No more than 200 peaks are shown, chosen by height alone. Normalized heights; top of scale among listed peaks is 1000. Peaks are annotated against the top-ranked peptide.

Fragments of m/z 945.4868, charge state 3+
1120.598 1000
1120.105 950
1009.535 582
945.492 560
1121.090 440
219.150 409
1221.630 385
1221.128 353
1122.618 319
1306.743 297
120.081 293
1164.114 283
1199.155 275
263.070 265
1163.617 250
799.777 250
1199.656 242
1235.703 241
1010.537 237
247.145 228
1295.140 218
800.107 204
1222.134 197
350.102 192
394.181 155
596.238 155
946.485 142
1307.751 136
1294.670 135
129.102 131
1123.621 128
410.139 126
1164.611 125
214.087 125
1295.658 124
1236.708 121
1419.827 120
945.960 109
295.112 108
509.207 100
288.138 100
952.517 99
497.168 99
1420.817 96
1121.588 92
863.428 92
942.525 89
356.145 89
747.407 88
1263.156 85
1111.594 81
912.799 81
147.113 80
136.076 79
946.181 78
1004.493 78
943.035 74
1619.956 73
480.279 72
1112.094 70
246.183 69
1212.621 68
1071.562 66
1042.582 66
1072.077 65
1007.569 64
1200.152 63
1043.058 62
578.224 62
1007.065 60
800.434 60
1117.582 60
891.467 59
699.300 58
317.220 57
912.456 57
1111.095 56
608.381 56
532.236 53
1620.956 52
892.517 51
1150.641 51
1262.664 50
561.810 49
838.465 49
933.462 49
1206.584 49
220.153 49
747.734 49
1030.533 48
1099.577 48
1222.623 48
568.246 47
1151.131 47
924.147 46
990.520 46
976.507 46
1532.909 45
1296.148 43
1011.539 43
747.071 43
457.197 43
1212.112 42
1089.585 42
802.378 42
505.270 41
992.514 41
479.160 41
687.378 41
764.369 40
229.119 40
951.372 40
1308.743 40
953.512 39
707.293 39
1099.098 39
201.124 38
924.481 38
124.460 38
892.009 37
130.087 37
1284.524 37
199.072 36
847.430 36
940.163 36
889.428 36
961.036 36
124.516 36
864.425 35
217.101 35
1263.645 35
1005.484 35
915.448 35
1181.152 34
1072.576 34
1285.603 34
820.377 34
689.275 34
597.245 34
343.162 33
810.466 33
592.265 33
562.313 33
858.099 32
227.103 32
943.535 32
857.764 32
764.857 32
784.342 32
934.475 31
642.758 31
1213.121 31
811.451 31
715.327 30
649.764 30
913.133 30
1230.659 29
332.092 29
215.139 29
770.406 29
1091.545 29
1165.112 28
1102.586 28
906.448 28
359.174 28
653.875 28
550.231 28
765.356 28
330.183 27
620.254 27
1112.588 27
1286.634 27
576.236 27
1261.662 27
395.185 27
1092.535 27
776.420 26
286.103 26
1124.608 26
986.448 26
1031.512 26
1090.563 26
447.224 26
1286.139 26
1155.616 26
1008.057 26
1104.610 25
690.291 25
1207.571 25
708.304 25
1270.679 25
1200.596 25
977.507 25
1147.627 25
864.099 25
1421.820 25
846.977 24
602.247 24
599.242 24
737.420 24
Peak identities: 120.08 [F immonium], 129.10 [y1-H2O], 130.09 [y1-NH3], 136.08 [Y immonium], 147.11 [y1], 201.12 [internal-SL], 219.15 [a2], 220.15 [a2 iso1], 227.10 [internal-PE], 246.18 [y2], 247.15 [b2], 263.07 [internal-M[+15.9949]D], 295.11 [internal-FM[+15.9949]], 317.22 [y3], 330.18 [b3-CH4SO], 332.09 [internal-M[+15.9949]DS-H2O], 350.10 [internal-M[+15.9949]DS], 356.15 [internal-PEE], 394.18 [b3], 395.19 [b3 iso1], 410.14 [internal-FM[+15.9949]D], 457.20 [internal-PEET], 480.28 [y4], 497.17 [internal-FM[+15.9949]DS], 505.27 [y9++], 509.21 [b4], 561.81 [y10++], 562.31 [y10++ iso1], 568.25 [a5], 578.22 [b5-H2O], 596.24 [b5], 597.25 [b5 iso1], 608.38 [y5], 620.25 [internal-PEETY], 653.88 [y12++], 707.29 [internal-PEETYS], 737.42 [y6], 810.47 [y15++], 838.47 [y7], 892.01 [y16++], 892.52 [y16++ iso1], 912.46 [y24+++], 924.15 [parent-CH4SO+++], 924.48 [parent-CH4SO+++ iso1], 942.53 [y17++], 943.04 [y17++ iso1], 943.54 [y17++ iso2], 951.37 [b8], 952.52 [y8], 953.51 [y8 iso1], 992.51 [y9-NH3], 1007.07 [y18++], 1007.57 [y18++ iso1], 1009.54 [y9], 1010.54 [y9 iso1], 1011.54 [y9 iso2], 1071.56 [y19++], 1104.61 [y10-H2O], 1111.10 [y20-H2O++], 1111.59 [y20-H2O++ iso1], 1112.09 [y20-H2O++ iso2], 1112.59 [y20-H2O++ iso3], 1120.11 [y20++], 1120.60 [y20++ iso1], 1121.09 [y20++ iso2], 1121.59 [y20++ iso3], 1122.62 [y10], 1123.62 [y10 iso1], 1163.62 [y21++], 1164.11 [y21++ iso1], 1164.61 [y21++ iso2], 1165.11 [y21++ iso3], 1212.11 [y22-H2O++], 1212.62 [y22-H2O++ iso1], 1213.12 [y22-H2O++ iso2], 1221.13 [y22++], 1221.63 [y22++ iso1], 1222.13 [y22++ iso2], 1235.70 [y11], 1236.71 [y11 iso1], 1284.52 [b11-H2O], 1286.14 [b23-H2O++], 1286.63 [b23-H2O++ iso1], 1294.67 [y23++], 1295.14 [b23++], 1306.74 [y12], 1307.75 [y12 iso1], 1419.83 [y13], 1532.91 [y14], 1619.96 [y15], 1620.96 [y15 iso1]
Leading candidate: VFM[+15.9949]DSPEETYSLLALIGNTEKYAVK
Certainty: 90%
Calculated monoisotopic mass: 2833.4096 Da | Error: +10.2 ppm | Bonds covered: 24 of 24 | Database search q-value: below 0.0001 | Source protein: Fructose-1,6-bisphosphate aldolase/phosphatase (fbp, Q6M0F4) | Organism: Methanococcus maripaludis

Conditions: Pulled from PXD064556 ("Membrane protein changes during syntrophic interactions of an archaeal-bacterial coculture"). Species in the dataset: Nitratidesulfovibrio vulgaris str. Hildenborough and Methanococcus maripaludis S2. Protease used: trypsin. The measurements used Orbitrap Exploris 480 as the mass spectrometer and HCD for fragmentation.